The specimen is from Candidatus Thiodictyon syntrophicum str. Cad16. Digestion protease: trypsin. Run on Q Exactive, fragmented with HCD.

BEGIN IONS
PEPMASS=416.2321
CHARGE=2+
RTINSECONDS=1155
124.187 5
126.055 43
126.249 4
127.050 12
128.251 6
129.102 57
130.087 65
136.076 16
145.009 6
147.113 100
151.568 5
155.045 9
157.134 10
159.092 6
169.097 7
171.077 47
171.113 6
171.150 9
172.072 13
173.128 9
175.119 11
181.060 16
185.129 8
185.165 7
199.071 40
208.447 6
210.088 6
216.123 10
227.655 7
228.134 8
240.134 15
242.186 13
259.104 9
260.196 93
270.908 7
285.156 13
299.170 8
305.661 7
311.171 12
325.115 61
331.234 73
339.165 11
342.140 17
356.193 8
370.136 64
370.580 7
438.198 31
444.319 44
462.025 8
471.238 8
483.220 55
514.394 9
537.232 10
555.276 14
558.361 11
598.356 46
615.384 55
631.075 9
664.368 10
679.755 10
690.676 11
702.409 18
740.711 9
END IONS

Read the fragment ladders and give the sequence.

Precursor (2+) at m/z 416.2321: neutral mass 830.450 Da.

y-ion series, C-terminus onward, starting at 19.018 (water plus a proton):
y1 147.113: +128.095 = K
y2 260.196: +113.083 = L/I
y3 331.234: +71.038 = A
y4 444.319: +113.085 = L/I
y5 558.361: +114.042 = N
y6 615.384: +57.023 = G
y7 702.409: +87.025 = S
From the final y ion to the full peptide (MH+): 129.05 = E

The match is ESGNLALK (calculated mass 830.450 Da). The ladders do not distinguish L from I.

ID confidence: very strong
Fragment annotation:
| m/z | ion |
|---|---|
| 129.102 | y1-H2O |
| 130.087 | y1-NH3 |
| 147.113 | y1 |
| 157.134 | int LA-CO |
| 172.072 | int GN |
| 185.129 | int LA |
| 199.071 | b2-H2O |
| 228.134 | int NL |
| 242.186 | y2-H2O |
| 259.104 | int SGN |
| 260.196 | y2 |
| 285.156 | int GNL |
| 299.170 | int NLA |
| 331.234 | y3 |
| 356.193 | int GNLA |
| 370.136 | b4-H2O |
| 444.319 | y4 |
| 483.220 | b5-H2O |
| 558.361 | y5 |
| 598.356 | y6-NH3 |
| 615.384 | y6 |
| 702.409 | y7 |